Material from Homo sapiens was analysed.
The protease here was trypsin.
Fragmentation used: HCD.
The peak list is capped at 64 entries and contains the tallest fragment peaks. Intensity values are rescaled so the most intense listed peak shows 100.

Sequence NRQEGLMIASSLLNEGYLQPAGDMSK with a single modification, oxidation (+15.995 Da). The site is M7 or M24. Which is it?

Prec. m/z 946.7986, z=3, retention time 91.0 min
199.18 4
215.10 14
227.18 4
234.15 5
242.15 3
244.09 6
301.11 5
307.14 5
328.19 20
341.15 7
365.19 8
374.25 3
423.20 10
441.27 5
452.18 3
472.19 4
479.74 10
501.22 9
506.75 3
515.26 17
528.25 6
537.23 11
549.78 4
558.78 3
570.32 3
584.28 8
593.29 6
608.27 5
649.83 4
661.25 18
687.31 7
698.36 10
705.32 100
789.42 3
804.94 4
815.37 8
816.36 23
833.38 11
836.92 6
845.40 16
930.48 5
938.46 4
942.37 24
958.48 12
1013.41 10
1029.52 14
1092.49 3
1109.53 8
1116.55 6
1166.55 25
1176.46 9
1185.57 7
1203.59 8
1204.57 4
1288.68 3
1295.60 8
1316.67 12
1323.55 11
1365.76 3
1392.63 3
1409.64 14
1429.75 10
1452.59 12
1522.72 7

M7 is the modified position, so the peptide reads NRQEGLM[+15.9949]IASSLLNEGYLQPAGDMSK. Supporting ion data: b(9)++ at 515.26, y(7) at 705.32 and y(11) at 1166.55. Fit: M7, not M24.

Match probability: 0.99
Peak labels:
int LL-CO	199.18
int LL	227.18
y(2)	234.15
int LQ	242.15
int NE	244.09
int NEG	301.11
int PAGD	341.15
y(3)	365.19
b(7)++	423.20
int PAGDM	472.19
b(8)++	479.74
b(9)-NH3++	506.75
b(9)++	515.26
b(4)	528.25
y(5)	537.23
b(10)-H2O++	549.78
b(10)++	558.78
b(11)-H2O++	593.29
y(6)	608.27
b(12)-H2O++	649.83
y(7)-H2O	687.31
b(6)	698.36
y(7)	705.32
y(8)-H2O	815.37
y(8)-NH3	816.36
y(8)	833.38
b(15)++	836.92
b(7)	845.40
b(8)	958.48
b(9)	1029.52
y(10)	1109.53
b(10)	1116.55
y(11)	1166.55
b(11)-H2O	1185.57
b(11)	1203.59
y(12)	1295.60
b(12)	1316.67
y(13)	1409.64
b(13)	1429.75
y(14)	1522.72